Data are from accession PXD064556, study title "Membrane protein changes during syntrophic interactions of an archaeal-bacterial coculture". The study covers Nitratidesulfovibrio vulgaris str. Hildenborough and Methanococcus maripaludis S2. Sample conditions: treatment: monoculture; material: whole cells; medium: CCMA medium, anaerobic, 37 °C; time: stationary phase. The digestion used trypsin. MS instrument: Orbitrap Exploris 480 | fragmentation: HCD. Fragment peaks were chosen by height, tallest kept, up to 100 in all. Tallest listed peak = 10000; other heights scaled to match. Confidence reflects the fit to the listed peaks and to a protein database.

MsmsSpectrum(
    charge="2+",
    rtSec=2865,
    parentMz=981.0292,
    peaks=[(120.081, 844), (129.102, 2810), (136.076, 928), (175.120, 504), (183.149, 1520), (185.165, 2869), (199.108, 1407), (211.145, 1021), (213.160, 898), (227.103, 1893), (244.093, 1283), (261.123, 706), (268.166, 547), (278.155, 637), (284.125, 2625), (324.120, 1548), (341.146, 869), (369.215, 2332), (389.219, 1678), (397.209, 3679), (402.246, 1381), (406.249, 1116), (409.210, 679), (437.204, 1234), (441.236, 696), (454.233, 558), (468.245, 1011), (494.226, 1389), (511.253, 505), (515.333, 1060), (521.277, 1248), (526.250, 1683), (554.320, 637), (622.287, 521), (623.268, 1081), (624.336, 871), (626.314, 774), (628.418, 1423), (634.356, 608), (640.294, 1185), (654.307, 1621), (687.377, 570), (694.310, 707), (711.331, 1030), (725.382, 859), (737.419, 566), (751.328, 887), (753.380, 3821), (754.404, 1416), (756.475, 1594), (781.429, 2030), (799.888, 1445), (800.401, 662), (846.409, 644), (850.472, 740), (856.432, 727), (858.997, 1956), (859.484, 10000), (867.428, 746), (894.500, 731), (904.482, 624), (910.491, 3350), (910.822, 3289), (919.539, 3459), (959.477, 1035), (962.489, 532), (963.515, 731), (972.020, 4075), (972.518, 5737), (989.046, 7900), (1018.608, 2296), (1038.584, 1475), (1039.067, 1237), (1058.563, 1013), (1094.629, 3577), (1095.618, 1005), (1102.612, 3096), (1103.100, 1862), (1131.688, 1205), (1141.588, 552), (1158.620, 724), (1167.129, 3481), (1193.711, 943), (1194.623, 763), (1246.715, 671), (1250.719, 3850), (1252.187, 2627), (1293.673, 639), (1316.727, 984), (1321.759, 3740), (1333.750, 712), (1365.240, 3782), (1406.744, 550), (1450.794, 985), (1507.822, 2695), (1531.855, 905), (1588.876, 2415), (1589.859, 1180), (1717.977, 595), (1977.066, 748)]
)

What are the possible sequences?
QDPLGEAGVISIFIDKMK
Confidence: firm
Next best: none close

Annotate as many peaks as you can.
859.484 y16++
972.518 precursor-NH3++
972.020 precursor-H2O++
1250.719 y11+
1321.759 y12+
397.209 internal-PLGE
1094.629 y9+
129.102 y1-H2O+
1507.822 y14+
781.429 y6+
389.219 y3-NH3+
324.120 b3-NH3+
494.226 b5-NH3+
244.093 b2+
521.277 y4+
437.204 b4-NH3+
640.294 b6+
406.249 y3+
623.268 b6-NH3+
711.331 b7+
468.245 internal-PLGEA
1450.794 y13+
1193.711 y10+
751.328 b8-NH3+
341.146 b3+
120.081 imm F
867.428 b9+
850.472 y16-H2O++
694.310 b7-NH3+
261.123 y2-NH3+
278.155 y2+
634.356 y5+
1717.977 y16+
454.233 b4+
268.166 internal-PLG
962.489 b10-H2O+
622.287 b6-H2O+
511.253 b5+
Apparently also in the isolation window: LVPEGIEGAVPYKGPTSDIVYQLIGGLR/3 at m/z 981.21, with y1+ 175.120, b2+ 213.160, y4+ 402.246, y5+ 515.333, y6+ 628.418, y7+ 756.475, y8+ 919.539, y9+ 1018.608, y10+ 1131.688, y11+ 1246.715, y12+ 1333.750, y14+ 1531.855, y15+ 1588.876